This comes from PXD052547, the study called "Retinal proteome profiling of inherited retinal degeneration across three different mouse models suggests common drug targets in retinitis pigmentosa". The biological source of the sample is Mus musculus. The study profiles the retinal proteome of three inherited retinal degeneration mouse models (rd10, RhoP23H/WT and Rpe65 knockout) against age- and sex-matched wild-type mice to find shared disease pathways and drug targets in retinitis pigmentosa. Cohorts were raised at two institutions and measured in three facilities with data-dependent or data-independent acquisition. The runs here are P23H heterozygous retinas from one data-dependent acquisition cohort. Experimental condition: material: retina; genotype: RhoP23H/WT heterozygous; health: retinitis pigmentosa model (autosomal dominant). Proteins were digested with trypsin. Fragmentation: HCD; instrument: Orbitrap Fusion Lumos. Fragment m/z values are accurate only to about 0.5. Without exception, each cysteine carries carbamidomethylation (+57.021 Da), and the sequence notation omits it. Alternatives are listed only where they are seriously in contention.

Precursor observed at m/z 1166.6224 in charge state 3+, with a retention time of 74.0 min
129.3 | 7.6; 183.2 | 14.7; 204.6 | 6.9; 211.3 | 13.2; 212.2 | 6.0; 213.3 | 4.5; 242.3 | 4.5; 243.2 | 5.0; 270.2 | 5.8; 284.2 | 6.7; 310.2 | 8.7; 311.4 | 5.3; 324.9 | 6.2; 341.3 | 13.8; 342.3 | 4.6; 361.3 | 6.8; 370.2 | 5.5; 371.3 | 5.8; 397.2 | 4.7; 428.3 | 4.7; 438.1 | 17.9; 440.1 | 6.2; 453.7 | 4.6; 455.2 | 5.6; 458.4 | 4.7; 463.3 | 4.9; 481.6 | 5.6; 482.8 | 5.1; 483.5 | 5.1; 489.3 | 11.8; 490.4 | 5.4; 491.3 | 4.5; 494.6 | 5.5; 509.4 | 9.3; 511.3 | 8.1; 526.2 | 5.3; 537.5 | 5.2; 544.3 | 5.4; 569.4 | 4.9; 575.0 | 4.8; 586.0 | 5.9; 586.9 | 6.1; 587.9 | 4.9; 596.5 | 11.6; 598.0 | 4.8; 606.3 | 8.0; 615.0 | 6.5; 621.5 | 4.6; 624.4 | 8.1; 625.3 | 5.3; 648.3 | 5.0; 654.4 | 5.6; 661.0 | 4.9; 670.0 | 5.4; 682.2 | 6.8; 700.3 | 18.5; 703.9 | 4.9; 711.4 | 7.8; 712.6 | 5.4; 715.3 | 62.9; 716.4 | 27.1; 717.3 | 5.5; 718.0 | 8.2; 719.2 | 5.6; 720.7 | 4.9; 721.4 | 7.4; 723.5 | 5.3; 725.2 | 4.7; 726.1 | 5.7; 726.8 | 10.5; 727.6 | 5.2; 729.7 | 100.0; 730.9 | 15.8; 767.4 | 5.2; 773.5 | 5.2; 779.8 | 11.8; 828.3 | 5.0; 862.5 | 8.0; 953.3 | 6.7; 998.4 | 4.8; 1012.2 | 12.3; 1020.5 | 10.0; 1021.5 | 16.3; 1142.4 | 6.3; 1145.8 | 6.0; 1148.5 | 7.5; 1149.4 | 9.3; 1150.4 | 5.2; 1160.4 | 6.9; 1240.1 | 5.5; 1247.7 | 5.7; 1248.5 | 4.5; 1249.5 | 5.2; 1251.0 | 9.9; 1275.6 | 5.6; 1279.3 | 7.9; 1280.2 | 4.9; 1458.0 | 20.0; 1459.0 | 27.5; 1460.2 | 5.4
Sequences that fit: {"IKQESNQIGPEGGILSSTTVPLVQASFPEGALTK isolated at M+1": "more likely than not, 80%"}
Fragment ions:
- 242.3: b2
- 361.3: y3
- 370.2: b3
- 489.3: y5
- 624.4: y12 2+
- 700.3: b6
- 715.3: y7
- 716.4: y7 iso1
- 726.8: b14 2+
- 729.7: y14 2+
- 862.5: y8
- 998.4: b9
- 1020.5: y10
- 1148.5: y11
- 1247.7: y12
- 1248.5: y12 iso1